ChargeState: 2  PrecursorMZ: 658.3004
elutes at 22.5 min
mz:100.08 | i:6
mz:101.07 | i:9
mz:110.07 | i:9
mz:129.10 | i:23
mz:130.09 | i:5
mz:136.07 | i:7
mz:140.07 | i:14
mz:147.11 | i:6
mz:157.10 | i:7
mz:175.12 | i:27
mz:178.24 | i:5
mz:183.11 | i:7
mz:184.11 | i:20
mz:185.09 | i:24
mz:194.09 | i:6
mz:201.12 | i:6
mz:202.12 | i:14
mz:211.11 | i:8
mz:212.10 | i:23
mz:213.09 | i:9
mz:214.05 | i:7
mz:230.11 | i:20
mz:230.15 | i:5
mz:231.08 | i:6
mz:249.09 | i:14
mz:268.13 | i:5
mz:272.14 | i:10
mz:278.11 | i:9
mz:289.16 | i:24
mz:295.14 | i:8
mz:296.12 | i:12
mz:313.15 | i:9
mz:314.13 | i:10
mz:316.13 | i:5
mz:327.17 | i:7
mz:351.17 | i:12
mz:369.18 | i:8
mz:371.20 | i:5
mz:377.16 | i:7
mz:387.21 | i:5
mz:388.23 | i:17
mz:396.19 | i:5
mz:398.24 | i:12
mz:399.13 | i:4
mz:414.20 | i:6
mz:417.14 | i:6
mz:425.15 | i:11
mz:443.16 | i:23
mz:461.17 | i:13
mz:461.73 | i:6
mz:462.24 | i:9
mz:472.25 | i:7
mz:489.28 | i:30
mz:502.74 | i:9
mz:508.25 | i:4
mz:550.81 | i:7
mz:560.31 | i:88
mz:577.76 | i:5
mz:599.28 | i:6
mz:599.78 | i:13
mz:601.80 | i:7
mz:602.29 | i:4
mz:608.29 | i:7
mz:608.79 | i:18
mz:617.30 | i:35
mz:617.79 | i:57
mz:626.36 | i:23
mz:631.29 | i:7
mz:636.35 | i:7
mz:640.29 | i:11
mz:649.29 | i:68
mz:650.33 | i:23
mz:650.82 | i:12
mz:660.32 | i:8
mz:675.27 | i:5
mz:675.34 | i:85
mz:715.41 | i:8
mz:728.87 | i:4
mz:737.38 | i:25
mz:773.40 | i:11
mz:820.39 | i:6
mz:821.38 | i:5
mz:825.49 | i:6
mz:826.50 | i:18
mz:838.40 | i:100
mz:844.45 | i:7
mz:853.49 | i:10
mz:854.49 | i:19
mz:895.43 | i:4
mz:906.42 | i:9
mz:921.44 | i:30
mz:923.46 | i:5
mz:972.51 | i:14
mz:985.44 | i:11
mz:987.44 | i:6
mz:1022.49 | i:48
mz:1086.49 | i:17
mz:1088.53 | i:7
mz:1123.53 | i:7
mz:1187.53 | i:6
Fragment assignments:
a1	101.07
Imm-Y	136.07
y1	175.12
int TV-H2O	183.11
int TV	201.12
a2	202.12
b2-H2O	212.10
b2-NH3	213.09
b2	230.11
int TM[+15.9949]-H2O	231.08
int TM[+15.9949]	249.09
y2-NH3	272.14
y2	289.16
b3-H2O	313.15
b3-NH3	314.13
y3-NH3	371.20
y3	388.23
b4-CH4SO	414.20
b4-NH3	461.17
y4-NH3	472.25
y4	489.28
y5	560.31
parent-H2O^2	649.29
y6	675.34
y7-H2O	820.39
y7-NH3	821.38
y7	838.40
y8-CH4SO	921.44
y8	985.44
y9-CH4SO	1022.49
y9	1086.49
y10-CH4SO	1123.53
y10	1187.53
Sequences that fit:
1. QTTM[+15.9949]YDATVNR: secure, 99%
Bond coverage: 10 of 10
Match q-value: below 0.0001
Neutral mass: 1314.586 Da
Residues the ladder does not order: none

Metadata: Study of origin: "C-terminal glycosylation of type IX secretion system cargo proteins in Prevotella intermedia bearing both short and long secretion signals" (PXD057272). The sample was sourced from Prevotella intermedia ATCC 25611 = DSM 20706. Sample details: strain: ATCC 25611; medium: brain-heart infusion and tryptic soy broth with hemin, vitamin K and cysteine; time: 24 h growth. The proteins were cleaved with trypsin. Data acquired on Orbitrap Fusion Lumos.